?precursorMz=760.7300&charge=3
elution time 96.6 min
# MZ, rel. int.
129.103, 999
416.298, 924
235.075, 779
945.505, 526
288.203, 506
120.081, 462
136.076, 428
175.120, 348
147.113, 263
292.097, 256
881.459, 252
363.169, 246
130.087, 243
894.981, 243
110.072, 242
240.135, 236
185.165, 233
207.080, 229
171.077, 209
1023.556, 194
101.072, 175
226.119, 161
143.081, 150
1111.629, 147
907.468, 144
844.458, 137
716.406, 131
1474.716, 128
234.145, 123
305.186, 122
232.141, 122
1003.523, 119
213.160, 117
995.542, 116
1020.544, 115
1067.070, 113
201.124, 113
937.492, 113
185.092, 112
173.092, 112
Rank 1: M(ox)SGVTTC(cam)LRFPGQLNADLRK (0.90)
Formula: C96H162N30O30S2 | Precursor mass error: +7.3 ppm | Backbone bonds with an ion: 10 of 19 | Measured neutral mass: 2279.168 Da
Explained peaks:
Imm-Q 101.072
Imm-F 120.081
y1-H2O 129.103
y1-NH3 130.087
y1 147.113
b2-CH4SO 171.077
int VT 201.124
a2 207.080
b2 235.075
b3 292.097
y3 416.298
y6 716.406
y14²⁺ 844.458
y15²⁺ 894.981
y16²⁺ 945.505
y18²⁺ 1023.556
y19²⁺ 1067.070
y10 1111.629

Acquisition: Sample organism: Homo sapiens. Conditions of this sample: material: primary fibroblasts; treatment: interleukin 1-beta; extract: cytoplasmic fraction; method: Q Exactive, data-dependent, label-free. Fragmentation | HCD.